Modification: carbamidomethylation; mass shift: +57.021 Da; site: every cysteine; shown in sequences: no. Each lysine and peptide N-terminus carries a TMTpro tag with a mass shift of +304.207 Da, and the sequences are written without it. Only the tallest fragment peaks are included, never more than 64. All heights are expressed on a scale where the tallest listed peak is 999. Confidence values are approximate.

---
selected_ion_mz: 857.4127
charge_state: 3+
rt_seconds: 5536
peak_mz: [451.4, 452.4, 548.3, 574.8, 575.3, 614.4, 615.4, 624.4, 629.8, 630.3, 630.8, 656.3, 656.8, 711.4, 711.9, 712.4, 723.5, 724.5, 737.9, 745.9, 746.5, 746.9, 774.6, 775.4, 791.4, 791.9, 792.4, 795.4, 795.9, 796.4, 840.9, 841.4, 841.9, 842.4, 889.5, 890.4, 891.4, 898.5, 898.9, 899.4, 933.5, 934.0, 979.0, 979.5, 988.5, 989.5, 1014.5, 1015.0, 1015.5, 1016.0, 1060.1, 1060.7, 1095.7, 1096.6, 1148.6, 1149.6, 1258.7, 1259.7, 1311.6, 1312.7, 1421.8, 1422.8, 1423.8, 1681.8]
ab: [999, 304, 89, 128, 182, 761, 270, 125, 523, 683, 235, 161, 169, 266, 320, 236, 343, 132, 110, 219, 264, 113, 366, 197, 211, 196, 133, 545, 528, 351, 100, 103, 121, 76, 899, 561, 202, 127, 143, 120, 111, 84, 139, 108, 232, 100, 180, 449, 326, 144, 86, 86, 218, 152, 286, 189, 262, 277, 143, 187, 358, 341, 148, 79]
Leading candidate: FTAVEDQYYCVDCYK picked at isotope +1
Probability correct: 0.85
Next best: none found
Molecular formula: C103[13C]14H171N21[15N]4O35S2 | Precursor neutral mass: 2569.216 Da (M+1 peak) | Residues whose order the peaks leave open: F1-A3, E5-Q7
Assignments:
| m/z | ion |
|---|---|
| 451.4 | y1 |
| 548.3 | b7^2 |
| 614.4 | y2 |
| 615.4 | y2+i |
| 624.4 | b3 |
| 629.8 | b8^2 |
| 656.3 | y7^2 |
| 711.4 | b9^2 |
| 723.5 | b4 |
| 724.5 | b4+i |
| 737.9 | y8^2 |
| 774.6 | y3 |
| 775.4 | y3+i |
| 791.4 | b10^2 |
| 840.9 | b11^2 |
| 889.5 | y4 |
| 890.4 | y4+i |
| 898.5 | b12^2 |
| 988.5 | y5 |
| 989.5 | y5+i |
| 1095.7 | b7 |
| 1096.6 | b7+i |
| 1148.6 | y6 |
| 1149.6 | y6+i |
| 1258.7 | b8 |
| 1311.6 | y7 |
| 1421.8 | b9 |
| 1422.8 | b9+i |

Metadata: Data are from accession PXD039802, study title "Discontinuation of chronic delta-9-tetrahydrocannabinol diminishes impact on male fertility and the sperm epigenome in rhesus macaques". Source organism: Macaca mulatta. Seminal fluid proteins digested on S-Trap micro with trypsin, labelled with TMTpro 18-plex in two plexes with pooled references; 2D reversed-phase fractionation (20 fractions), 140-min LC, Orbitrap Fusion SPS-MS3. Recorded for this sample: run type: fraction series; material: seminal fluid; mixed conditions: pre-THC, moderate THC, heavy THC and post-discontinuation samples plus pooled reference. Cleaved with trypsin. Acquisition was done on Orbitrap Fusion. The fragment scans are low resolution (about ±0.5 m/z).